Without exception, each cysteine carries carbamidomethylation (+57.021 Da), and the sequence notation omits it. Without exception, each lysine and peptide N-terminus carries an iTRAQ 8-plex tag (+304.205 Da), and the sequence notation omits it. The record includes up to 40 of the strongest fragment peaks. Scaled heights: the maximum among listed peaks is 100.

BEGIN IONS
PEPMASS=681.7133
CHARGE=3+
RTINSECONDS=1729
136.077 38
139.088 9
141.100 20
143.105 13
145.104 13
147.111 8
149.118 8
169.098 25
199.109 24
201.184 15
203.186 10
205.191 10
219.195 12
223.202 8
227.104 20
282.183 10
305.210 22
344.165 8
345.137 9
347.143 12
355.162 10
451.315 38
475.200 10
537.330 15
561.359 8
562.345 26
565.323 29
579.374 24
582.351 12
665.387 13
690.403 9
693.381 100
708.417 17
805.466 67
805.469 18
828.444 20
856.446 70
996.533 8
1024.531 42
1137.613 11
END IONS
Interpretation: PYQYPALTPEQK
Confidence in the match: near certain
PTMs: only the fixed ones | Formula: C81[13C]14H147N21[15N]2O26 | Theoretical neutral mass: 2042.1298 Da | Share of listed intensity explained: 60% | Backbone bonds with an ion: 9 of 11 | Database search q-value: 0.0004 | Source protein: Fructose-bisphosphate aldolase (ALDOA, A0ABI7ZTN8) | Residues: 81-92 | Measured neutral mass: 2042.118 Da
What each peak is:
136.077  imm Y
305.210  whole tag
451.315  y1
537.330  a2
561.359  y2-H2O
562.345  y2-NH3
565.323  b2
579.374  y2
665.387  a3
690.403  y3-H2O
693.381  b3
708.417  y3
805.469  y4
828.444  a4
856.446  b4
996.533  a6
1024.531  b6
1137.613  b7

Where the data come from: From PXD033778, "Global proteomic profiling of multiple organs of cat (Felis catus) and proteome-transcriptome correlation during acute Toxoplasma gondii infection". Biological source: Felis catus. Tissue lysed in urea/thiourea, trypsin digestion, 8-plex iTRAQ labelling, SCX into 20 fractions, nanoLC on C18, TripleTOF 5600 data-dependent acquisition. Conditions of this sample: time: 7 days post-infection. Peptides were produced with trypsin as the protease. Measurements were performed with TripleTOF 5600 as the instrument.